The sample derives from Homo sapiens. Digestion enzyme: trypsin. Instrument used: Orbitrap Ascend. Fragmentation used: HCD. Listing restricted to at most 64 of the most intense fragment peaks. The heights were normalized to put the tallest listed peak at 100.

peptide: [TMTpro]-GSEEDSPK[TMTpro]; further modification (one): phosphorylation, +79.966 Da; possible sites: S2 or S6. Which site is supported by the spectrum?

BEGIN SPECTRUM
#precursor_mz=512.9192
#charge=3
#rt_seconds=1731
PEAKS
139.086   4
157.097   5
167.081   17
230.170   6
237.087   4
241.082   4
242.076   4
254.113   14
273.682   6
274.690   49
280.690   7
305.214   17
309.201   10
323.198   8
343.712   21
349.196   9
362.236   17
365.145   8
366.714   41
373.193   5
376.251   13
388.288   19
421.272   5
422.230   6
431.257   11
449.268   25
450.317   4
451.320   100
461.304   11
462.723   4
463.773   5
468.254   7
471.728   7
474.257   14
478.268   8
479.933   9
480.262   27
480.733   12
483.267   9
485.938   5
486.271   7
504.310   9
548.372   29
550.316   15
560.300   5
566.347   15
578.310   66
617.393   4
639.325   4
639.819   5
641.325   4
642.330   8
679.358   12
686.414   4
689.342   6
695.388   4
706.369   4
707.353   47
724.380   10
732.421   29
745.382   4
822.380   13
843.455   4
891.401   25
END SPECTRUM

The site that agrees with b(2) at 449.268, b(3) at 578.310 and b(4) at 707.353 is S6 and not S2. Site assignment: S6 ([TMTpro]-GSEEDS[Phospho]PK[TMTpro]).

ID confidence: 99%
Peak identities: 274.69 y(2)++, 305.21 intact tag, 309.20 y(3)-H3PO4++, 362.24 b(1), 366.71 y(4)-H3PO4++, 421.27 a(2), 431.26 b(2)-H2O, 449.27 b(2), 451.32 y(1), 480.26 precursor-H3PO4+++, 548.37 y(2), 550.32 a(3), 560.30 b(3)-H2O, 578.31 b(3), 617.39 y(3)-H3PO4, 679.36 a(4), 689.34 b(4)-H2O, 707.35 b(4), 732.42 y(4)-H3PO4, 822.38 b(5), 891.40 b(6)-H3PO4